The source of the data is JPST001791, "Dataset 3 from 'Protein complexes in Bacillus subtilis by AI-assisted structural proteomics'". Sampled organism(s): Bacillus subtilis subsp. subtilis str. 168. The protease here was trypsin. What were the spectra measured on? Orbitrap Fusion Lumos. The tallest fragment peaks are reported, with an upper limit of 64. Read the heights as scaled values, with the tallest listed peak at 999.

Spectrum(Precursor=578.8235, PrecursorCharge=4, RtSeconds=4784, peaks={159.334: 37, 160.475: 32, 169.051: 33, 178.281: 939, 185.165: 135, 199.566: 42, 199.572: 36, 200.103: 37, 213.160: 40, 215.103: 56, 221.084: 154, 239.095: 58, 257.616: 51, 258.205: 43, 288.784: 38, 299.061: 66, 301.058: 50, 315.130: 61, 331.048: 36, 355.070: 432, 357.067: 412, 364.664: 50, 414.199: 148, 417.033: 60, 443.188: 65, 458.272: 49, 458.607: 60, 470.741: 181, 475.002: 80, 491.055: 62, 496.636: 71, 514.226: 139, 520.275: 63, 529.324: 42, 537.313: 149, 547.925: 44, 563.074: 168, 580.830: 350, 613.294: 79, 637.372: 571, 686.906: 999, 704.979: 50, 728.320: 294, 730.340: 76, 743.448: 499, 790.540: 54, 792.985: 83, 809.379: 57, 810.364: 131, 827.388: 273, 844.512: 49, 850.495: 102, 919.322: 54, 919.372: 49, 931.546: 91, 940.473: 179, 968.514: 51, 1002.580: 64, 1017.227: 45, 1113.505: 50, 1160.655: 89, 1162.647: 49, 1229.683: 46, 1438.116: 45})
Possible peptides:
* AQNEAVDVIVISAASELDVIKK	99%
Molecular formula: C101H174N26O35; Theoretical neutral mass: 2311.2635 Da; Backbone bonds with an ion: 13 of 21; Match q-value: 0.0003; Protein match: Transcriptional regulatory protein MalR (malR, O05251); Location: 71-92; Precursor neutral mass: 2311.265 Da; Residues the ladder does not order: A1-Q2, N3-E4, E16-K22
Fragment annotation:
y7	844.51
y8	931.55
y9	1002.58
y10++	537.31
y11	1160.66
y11++	580.83
y12++	637.37
y13++	686.91
y13+++	458.27
y14++	743.45
y15++	792.99
y16++	850.50
b2	200.10
b4	443.19
b5	514.23
b6	613.29
b7	728.32
b8	827.39
b9	940.47
b8-H2O	809.38
b8-NH3	810.36
int(VI-CO)	185.17
int(VI)	213.16
int(VD)	215.10
int(NEA)	315.13
int(NEAV)	414.20
y13+++ isotope	458.61